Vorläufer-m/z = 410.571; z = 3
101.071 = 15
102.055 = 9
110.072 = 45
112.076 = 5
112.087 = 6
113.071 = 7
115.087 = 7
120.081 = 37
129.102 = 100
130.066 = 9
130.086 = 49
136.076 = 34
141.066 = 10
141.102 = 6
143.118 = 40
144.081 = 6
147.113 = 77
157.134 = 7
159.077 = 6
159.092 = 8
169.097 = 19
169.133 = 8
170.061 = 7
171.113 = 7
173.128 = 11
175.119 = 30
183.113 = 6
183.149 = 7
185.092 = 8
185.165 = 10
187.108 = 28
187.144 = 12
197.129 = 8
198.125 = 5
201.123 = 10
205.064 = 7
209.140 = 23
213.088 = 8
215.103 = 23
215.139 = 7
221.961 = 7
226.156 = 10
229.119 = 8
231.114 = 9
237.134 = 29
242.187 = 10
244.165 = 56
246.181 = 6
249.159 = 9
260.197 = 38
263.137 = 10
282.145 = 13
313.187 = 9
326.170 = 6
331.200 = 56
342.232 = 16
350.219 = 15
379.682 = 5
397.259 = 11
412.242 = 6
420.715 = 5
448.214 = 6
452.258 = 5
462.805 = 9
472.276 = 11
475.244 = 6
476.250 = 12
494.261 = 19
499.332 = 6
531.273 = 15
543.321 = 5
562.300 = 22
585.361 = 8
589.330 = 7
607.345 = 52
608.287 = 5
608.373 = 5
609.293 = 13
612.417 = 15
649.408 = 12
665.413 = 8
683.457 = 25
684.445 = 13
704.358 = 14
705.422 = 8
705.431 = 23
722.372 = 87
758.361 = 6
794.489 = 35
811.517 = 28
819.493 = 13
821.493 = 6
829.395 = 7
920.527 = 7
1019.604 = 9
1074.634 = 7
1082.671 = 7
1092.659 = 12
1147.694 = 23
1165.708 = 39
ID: M[Oxidation]GTIQALRPVK
Probability correct: 99%
Could also be: -
Formula: C53H96N16O15S; Calculated monoisotopic mass: 1228.6962 Da; Backbone bonds with an ion: 9 of 10; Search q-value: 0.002; Precursor neutral mass: 1228.691 Da; Order not shown by the fragments: R8-P9
Explained peaks: 129.102 y1-H2O, 147.113 y1, 130.086 y1-NH3, 794.489 y7-NH3, 811.517 y7, 683.457 y6, 342.232 y6^2+, 101.071 imm(Q), 612.417 y5, 141.066 b2-CH4SO, 1019.604 b10-CH4SO, 462.805 y8^2+, 205.064 b2, 920.527 b9-CH4SO, 1082.671 y10, 499.332 y4, 246.181 y2, 112.087 imm(R-NH3)

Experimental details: Digestion enzyme: trypsin. Fragment m/z values are singly charged equivalents where a charge could be assigned, and as recorded otherwise.